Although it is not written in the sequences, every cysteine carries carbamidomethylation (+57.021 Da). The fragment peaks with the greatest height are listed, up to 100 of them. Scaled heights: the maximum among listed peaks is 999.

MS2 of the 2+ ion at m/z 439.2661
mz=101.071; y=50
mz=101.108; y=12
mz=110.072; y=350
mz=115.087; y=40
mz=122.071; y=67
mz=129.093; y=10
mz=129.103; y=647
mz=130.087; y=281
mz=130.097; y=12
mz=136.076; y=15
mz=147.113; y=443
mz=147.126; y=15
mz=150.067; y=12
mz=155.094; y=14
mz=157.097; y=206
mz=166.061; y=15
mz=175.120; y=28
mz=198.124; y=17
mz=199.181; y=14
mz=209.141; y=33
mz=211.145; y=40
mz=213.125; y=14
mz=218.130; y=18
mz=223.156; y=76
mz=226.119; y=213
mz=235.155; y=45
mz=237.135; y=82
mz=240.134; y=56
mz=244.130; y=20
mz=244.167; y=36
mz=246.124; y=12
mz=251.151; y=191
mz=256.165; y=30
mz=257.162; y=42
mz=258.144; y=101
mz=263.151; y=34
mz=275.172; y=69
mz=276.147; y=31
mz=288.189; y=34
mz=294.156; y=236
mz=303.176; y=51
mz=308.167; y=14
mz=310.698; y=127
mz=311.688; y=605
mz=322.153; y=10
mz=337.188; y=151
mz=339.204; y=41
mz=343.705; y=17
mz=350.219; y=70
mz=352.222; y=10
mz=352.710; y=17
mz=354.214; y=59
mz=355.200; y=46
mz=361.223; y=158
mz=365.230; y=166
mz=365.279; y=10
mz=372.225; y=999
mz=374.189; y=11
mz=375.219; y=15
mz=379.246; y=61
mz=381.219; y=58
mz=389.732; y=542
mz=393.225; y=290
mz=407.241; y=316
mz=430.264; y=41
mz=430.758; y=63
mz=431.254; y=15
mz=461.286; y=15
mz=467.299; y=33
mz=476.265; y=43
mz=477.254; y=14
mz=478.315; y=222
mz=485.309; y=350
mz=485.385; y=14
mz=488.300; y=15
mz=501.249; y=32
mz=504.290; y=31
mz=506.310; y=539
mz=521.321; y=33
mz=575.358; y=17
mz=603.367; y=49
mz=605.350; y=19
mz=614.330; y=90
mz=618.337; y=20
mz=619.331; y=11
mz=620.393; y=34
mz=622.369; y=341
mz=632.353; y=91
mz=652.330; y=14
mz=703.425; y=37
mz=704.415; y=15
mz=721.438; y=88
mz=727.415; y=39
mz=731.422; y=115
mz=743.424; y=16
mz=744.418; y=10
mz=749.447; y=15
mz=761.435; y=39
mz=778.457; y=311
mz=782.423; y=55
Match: VGVHLPQK
Chance of being right: 99%
Mass error: -0.6 ppm | Share of listed intensity explained: 85% | Termini: one end was not made by the enzyme | Order not fixed by the main ion series: none
Matched peaks:
mz,ion
147.113,y1
275.172,y2
372.225,y3
485.309,y4
622.369,y5
311.688,y5²⁺
721.438,y6
361.223,y6²⁺
778.457,y7
389.732,y7²⁺
157.097,b2
256.165,b3
393.225,b4
506.310,b5
603.367,b6
731.422,b7
130.087,y1-NH3
257.162,y2-H2O
258.144,y2-NH3
354.214,y3-H2O
355.200,y3-NH3
467.299,y4-H2O
303.176,y5-NH3²⁺
704.415,y6-NH3
352.710,y6-NH3²⁺
761.435,y7-NH3
381.219,y7-NH3²⁺
488.300,b5-H2O
129.103,a2
365.230,a4
478.315,a5
703.425,a7
430.264,parent-H2O²⁺
430.758,parent-NH3²⁺
198.124,internal PQ-CO
209.141,internal VH-CO
211.145,internal LP
223.156,internal HL-CO
226.119,internal PQ
237.135,internal VH
251.151,internal HL
294.156,internal GVH
339.204,internal LPQ
350.219,internal VHL
407.241,internal GVHL
476.265,internal HLPQ
101.071,Q immonium
101.108,K immonium
110.072,H immonium

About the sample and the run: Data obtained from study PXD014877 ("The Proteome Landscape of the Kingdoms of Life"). The sample: organism: Gallus gallus; fraction: high-pH fraction 7. Proteolysis was carried out with trypsin. Instrument: Q Exactive (fragmentation by HCD).